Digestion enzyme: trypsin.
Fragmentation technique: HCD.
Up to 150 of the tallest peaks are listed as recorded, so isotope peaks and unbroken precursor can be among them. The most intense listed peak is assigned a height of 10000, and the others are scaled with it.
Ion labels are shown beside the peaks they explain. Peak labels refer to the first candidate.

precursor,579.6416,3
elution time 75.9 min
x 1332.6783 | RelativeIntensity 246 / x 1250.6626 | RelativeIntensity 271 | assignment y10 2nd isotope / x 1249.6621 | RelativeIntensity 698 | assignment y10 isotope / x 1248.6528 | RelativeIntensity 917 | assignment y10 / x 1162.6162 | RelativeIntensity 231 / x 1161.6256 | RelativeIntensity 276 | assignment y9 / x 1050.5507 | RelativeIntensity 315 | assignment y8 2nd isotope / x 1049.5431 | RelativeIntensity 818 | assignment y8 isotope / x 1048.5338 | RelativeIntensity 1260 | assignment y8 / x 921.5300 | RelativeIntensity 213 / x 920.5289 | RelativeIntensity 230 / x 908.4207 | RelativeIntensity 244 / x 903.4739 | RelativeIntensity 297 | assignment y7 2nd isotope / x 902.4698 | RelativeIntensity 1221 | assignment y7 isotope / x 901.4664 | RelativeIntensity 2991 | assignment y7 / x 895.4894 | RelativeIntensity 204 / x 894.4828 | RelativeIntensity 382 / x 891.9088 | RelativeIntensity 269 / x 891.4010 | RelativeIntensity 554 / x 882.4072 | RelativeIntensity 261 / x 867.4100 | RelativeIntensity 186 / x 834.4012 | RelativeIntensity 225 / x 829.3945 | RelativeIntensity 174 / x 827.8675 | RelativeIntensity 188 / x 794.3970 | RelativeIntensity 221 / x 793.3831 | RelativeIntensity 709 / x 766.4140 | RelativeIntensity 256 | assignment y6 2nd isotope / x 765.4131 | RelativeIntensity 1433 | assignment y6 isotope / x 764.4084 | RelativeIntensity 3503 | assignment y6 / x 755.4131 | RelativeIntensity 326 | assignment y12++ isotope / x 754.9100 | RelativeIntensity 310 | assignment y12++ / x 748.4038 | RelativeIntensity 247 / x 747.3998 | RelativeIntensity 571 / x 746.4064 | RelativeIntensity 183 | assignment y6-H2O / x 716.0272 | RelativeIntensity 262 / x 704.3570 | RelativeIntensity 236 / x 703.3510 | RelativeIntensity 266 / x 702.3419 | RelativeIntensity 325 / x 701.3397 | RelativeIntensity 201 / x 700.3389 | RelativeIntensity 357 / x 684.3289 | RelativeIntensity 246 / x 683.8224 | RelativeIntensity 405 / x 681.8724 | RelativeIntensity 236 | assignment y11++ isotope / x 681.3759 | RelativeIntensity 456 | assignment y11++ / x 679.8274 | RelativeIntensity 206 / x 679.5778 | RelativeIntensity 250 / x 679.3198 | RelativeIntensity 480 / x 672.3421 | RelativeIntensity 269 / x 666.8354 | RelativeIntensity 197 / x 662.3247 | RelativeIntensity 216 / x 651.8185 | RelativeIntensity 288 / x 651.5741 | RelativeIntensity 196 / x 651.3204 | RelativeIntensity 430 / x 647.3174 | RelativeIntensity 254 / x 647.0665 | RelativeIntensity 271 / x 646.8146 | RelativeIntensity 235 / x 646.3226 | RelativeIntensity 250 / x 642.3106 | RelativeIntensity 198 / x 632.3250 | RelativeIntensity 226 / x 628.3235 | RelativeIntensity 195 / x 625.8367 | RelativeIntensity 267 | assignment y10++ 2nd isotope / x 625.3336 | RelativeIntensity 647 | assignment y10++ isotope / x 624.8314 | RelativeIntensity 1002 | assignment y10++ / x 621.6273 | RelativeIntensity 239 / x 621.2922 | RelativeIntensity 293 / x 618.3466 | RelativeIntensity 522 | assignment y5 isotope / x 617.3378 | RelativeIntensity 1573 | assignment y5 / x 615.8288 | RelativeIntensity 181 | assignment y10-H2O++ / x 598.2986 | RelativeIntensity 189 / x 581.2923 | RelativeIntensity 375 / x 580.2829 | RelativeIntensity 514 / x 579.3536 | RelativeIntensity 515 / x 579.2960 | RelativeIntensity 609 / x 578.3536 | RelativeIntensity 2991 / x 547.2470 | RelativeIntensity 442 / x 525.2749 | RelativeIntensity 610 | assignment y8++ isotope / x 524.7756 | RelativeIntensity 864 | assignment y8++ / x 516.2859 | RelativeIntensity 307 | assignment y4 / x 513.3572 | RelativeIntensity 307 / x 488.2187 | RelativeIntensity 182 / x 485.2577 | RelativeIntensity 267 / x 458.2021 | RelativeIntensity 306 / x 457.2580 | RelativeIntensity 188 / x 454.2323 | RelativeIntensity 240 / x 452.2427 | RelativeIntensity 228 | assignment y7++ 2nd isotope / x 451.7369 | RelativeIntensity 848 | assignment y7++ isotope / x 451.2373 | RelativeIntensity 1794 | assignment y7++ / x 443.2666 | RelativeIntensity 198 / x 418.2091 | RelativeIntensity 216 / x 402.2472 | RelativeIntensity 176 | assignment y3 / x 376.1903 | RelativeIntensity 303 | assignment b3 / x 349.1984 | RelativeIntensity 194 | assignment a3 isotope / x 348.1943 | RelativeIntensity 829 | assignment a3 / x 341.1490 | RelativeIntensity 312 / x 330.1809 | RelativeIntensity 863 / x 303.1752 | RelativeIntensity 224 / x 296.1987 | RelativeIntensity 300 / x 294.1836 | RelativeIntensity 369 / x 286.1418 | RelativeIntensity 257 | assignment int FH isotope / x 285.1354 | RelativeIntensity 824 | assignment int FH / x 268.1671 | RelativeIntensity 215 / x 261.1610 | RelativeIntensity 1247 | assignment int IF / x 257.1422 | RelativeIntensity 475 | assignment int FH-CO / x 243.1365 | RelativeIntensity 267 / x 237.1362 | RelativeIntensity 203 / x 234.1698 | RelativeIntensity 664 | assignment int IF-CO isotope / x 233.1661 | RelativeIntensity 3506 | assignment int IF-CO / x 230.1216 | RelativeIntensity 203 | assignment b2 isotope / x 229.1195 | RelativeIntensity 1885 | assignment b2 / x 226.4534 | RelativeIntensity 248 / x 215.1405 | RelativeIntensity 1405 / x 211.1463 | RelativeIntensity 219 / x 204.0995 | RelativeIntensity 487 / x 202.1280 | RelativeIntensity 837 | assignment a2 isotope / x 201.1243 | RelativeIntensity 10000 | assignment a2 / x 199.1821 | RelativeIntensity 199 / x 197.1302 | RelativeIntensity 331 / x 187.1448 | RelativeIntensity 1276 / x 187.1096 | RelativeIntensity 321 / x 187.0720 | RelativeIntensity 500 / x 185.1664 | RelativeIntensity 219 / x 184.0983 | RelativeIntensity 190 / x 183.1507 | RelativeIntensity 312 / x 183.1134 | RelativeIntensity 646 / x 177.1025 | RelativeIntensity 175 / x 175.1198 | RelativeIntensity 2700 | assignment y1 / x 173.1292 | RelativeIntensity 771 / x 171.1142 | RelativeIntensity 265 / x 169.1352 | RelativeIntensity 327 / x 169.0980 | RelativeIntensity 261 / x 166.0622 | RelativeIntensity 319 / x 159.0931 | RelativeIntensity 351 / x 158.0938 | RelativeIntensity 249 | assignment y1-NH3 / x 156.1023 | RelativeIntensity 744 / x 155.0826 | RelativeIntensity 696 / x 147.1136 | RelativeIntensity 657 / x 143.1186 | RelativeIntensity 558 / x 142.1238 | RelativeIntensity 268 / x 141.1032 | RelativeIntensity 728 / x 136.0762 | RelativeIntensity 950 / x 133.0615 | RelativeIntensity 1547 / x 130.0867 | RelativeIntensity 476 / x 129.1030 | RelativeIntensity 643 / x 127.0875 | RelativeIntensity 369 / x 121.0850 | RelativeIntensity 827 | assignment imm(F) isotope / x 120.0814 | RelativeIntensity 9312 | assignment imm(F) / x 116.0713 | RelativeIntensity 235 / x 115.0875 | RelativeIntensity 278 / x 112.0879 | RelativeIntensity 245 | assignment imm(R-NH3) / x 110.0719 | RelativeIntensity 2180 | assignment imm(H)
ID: DIFISLFHFTNNLR
Chance of being right: 0.99
Not ruled out: none found
Modifications: none; Chemical formula: C82H121N21O21; Mass error: -0.9 ppm; Explained intensity: 61%; Bond coverage: 11 of 13; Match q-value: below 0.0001